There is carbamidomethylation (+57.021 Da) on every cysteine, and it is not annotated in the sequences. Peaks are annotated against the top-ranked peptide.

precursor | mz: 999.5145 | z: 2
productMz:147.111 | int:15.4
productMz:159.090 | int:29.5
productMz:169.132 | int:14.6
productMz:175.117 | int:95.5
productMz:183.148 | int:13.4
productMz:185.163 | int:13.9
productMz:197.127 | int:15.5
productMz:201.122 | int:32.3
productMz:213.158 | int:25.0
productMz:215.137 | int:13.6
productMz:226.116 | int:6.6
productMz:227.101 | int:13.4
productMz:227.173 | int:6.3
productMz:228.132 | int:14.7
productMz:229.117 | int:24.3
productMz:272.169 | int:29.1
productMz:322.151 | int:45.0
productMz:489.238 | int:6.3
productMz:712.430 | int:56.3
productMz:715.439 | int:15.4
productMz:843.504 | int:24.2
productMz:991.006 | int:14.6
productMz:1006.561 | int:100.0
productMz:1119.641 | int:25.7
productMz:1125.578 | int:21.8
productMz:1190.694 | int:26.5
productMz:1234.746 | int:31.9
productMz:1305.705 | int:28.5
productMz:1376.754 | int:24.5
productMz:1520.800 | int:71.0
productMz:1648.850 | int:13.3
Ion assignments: 175.117: y1 | 715.439: y6 | 843.504: y7 | 1006.561: y8 | 1119.641: y9 | 1190.694: y10 | 1305.705: y11 | 1376.754: y12 | 1520.800: y14 | 1648.850: y15 | 322.151: a2 | 201.122: int(SL) | 227.173: int(LI) | 228.132: int(LN) | 159.090: imm. W
Suggested sequence: WYQGSADAIYQSLNLIR (0.90)
Formula: C91H136N24O27
Precursor mass error: +6.9 ppm
Bond coverage: 10 of 16
Residues whose order the peaks leave open: W1-Y2, G4-S5, S12-I16

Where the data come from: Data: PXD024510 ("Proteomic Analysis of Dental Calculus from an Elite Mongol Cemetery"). Sample conditions: organism: Homo sapiens; material: dental calculus (archaeological); extract: SP3 protein extraction, trypsin digest. enzyme=trypsin. What were the spectra measured on? Q Exactive.